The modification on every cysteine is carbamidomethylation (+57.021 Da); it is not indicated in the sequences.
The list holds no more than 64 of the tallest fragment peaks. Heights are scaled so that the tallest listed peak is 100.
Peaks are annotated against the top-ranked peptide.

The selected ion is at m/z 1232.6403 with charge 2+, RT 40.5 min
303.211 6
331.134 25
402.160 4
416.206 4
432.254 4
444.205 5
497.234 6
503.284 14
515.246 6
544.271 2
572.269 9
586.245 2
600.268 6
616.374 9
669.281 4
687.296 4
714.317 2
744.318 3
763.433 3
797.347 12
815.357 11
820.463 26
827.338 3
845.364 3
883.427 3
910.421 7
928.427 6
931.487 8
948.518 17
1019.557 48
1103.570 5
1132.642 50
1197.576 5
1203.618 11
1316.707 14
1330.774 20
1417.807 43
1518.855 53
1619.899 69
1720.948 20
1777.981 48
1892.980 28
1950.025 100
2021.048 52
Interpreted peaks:
1950.025: y_20
1619.899: y_16
1518.855: y_15
2021.048: y_21
1132.642: y_11
1777.981: y_18
1019.557: y_10
1417.807: y_14
1892.980: y_19
820.463: y_8
1720.948: y_17
1330.774: y_13
948.518: y_9
503.284: y_5
572.269: b_6
616.374: y_6
931.487: y_9-NH3
515.246: b_5
497.234: b_5-H2O
444.205: b_4
687.296: b_7
669.281: b_7-H2O
763.433: y_7
744.318: b_8
845.364: b_9
544.271: a_6
Match: TNDLAGDGTTTSVVLAQGFIAEGVK
Estimated confidence: high, 99%
Other contenders: none found
Chemical formula: C106H174N28O39; Intensity explained: 83%; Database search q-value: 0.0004; Precursor neutral mass: 2463.266 Da; Stretches of unproven order: T1-L4, A21-K25

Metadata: This one is from Arabidopsis thaliana. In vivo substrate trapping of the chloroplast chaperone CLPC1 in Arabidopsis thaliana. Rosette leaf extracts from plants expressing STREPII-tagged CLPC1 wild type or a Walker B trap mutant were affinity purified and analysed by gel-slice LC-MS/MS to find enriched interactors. Sample conditions: material: rosette leaf, StrepTactin affinity eluate. Digestion: trypsin. Analysis was carried out on Q Exactive.